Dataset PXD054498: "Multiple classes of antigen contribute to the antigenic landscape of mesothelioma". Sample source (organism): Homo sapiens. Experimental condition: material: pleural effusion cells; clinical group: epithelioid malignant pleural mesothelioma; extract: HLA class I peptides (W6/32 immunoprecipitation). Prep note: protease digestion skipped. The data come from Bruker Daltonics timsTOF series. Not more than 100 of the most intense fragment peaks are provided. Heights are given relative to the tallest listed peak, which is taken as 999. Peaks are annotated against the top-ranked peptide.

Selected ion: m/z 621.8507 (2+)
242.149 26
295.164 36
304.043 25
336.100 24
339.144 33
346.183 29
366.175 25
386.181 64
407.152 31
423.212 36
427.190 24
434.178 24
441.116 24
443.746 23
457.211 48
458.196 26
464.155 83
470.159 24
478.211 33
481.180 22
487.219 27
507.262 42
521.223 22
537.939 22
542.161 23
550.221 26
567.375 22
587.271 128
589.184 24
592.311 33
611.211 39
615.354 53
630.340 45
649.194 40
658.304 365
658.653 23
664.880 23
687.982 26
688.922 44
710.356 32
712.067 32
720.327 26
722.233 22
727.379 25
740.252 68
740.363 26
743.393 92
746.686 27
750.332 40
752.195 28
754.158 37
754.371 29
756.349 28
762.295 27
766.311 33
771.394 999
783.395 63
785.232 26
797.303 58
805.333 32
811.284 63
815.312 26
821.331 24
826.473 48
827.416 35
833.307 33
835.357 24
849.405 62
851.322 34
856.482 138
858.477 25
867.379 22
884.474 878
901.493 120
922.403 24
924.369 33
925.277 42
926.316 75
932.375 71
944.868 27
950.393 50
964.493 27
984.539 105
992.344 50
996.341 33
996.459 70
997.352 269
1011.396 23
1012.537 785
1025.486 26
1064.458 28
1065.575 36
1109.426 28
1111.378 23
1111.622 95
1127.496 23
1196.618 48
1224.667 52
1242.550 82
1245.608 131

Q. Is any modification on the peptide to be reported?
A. No modifications to list.

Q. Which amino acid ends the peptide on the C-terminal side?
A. Leucine or isoleucine, i.e. L/I.

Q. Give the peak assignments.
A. {"int LQ": 242.149, "b5": 587.271, "b6": 658.304, "a7": 743.393, "b7-NH3": 754.371, "b7": 771.394, "y8": 856.482, "b8": 884.474, "a9": 984.539, "b9": 1012.537, "b10": 1111.622}

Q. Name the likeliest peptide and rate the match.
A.
1. RETAEALLQVL, probability 99%

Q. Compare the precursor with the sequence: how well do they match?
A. Calculation gives m/z 621.8563, hence an error of -8.9 ppm.

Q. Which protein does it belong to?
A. Methylenetetrahydrofolate reductase (NADPH) (MTHFR, P42898), residues 519 to 529.

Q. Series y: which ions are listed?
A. y8.